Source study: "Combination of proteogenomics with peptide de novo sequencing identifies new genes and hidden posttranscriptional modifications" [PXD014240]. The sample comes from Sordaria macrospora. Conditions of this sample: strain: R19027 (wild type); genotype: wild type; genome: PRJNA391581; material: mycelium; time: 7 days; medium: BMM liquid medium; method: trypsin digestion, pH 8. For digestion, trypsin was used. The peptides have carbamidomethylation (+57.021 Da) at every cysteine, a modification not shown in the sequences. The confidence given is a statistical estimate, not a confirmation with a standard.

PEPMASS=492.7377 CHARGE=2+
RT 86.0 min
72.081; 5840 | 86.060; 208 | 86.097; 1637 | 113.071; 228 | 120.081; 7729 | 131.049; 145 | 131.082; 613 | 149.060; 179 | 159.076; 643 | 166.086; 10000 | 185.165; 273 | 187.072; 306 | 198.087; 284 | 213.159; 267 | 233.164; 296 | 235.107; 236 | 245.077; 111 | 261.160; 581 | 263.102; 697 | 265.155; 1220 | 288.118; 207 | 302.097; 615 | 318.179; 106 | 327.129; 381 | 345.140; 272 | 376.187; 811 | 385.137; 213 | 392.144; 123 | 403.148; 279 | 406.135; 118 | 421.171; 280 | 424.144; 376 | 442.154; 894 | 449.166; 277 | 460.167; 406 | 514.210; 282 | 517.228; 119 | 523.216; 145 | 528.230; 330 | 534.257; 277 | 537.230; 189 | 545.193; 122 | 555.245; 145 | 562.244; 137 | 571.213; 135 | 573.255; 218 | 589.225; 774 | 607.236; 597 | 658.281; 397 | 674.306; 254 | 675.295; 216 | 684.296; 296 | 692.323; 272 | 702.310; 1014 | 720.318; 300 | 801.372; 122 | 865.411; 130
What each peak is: 72.081 imm. V | 86.097 imm. L/I | 120.081 imm. F | 131.082 a2 | 159.076 b2 | 166.086 y1 | 185.165 int. LV-CO | 187.072 int. GE | 198.087 b3-H2O | 213.159 int. LV | 233.164 int. FL-CO | 235.107 int. DF-CO | 245.077 int. ED | 261.160 int. FL | 263.102 int. DF | 265.155 y2 | 288.118 int. TGE | 302.097 int. GED | 327.129 b4-H2O | 345.140 b4 | 376.187 int. DFL | 392.144 int. EDF | 403.148 int. TGED | 442.154 b5-H2O | 449.166 int. GEDF | 460.167 b5 | 589.225 b6-H2O | 607.236 b6 | 692.323 a7 | 702.310 b7-H2O | 720.318 b7 | 801.372 b8-H2O
Peptide candidates:
1. GTGEDFLVF (prob. 0.99)
Modified residues: none | Formula: C46H65N9O15 | Theoretical neutral mass: 983.4600 Da | Precursor error: +0.8 ppm | Explained intensity: 88% | Cleavages seen: 6 of 8 | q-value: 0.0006 | Protein match: Ribosome maturation protein SDO1/SBDS N-terminal domain-containing protein (SMACR_04847, A5AC82) | Taxon: Sordaria macrospora | Precursor neutral mass: 983.461 Da | Peptide ends: one end was not made by the enzyme